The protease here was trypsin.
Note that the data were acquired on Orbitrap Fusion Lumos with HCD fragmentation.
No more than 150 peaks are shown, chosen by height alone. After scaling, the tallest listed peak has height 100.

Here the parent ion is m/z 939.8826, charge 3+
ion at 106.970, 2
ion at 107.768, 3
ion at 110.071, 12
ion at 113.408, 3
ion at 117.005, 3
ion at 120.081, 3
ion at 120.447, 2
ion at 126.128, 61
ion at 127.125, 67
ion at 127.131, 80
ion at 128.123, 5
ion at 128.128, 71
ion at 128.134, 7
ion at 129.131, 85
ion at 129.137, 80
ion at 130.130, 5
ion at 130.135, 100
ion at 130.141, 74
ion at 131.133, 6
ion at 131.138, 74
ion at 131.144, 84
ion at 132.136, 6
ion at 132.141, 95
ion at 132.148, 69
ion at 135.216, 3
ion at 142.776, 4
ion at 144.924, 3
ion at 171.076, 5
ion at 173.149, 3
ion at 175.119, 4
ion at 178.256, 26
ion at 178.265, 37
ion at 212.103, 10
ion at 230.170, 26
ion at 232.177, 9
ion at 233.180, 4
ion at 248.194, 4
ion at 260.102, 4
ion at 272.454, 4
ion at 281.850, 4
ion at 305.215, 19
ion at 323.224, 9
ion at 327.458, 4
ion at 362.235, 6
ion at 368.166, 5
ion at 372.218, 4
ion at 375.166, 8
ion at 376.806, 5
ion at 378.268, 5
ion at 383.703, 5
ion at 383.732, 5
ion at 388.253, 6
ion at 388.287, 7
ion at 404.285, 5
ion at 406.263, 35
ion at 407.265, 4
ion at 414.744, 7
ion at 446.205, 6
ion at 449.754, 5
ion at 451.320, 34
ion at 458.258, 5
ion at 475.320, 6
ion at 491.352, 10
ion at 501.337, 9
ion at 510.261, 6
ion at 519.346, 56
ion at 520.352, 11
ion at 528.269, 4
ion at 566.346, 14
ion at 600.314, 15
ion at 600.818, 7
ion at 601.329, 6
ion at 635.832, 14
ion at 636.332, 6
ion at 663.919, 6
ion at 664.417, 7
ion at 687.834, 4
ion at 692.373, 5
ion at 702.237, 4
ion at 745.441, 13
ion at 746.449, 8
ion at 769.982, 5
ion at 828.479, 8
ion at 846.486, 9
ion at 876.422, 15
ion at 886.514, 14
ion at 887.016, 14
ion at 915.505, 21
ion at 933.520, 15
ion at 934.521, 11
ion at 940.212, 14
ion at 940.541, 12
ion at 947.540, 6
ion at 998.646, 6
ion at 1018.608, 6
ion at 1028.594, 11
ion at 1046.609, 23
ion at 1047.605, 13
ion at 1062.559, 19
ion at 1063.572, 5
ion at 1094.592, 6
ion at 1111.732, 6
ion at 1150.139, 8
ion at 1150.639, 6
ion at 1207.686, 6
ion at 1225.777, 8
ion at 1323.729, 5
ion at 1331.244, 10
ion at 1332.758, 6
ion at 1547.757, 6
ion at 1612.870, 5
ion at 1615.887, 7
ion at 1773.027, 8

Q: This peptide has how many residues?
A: It contains 17 residues.

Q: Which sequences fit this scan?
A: [+304.2071]-TLPETSLPNYATNLK[+304.2071]DK[+304.2071], very strong, 99%

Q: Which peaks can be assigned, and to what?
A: 126.128 = tag reporter, 127.125 = tag reporter, 127.131 = tag reporter, 128.123 = tag reporter, 128.128 = tag reporter, 128.134 = tag reporter, 129.131 = tag reporter, 129.137 = tag reporter, 130.130 = tag reporter, 130.135 = tag reporter, 130.141 = tag reporter, 131.133 = tag reporter, 131.138 = tag reporter, 131.144 = tag reporter, 132.136 = tag reporter, 132.141 = tag reporter, 132.148 = tag reporter, 305.215 = tag ion, 375.166 = internal-PNY, 378.268 = a1, 406.263 = b1, 407.265 = b1 isotope, 446.205 = internal-PNYA, 451.320 = y1, 491.352 = a2, 501.337 = b2-H2O, 519.346 = b2, 520.352 = b2 isotope, 528.269 = internal-PETSL, 566.346 = y2, 663.919 = y6++, 664.417 = y6++ isotope, 745.441 = b4, 746.449 = b4 isotope, 828.479 = b5-H2O, 846.486 = b5, 886.514 = y10++, 887.016 = y10++ isotope, 915.505 = b6-H2O, 933.520 = b6, 934.521 = b6 isotope, 998.646 = y3, 1018.608 = a7, 1028.594 = b7-H2O, 1046.609 = b7, 1047.605 = b7 isotope, 1111.732 = y4, 1150.139 = y15++, 1150.639 = y15++ isotope, 1225.777 = y5

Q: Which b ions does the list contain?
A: b1, b2, b4, b5, b6 and b7.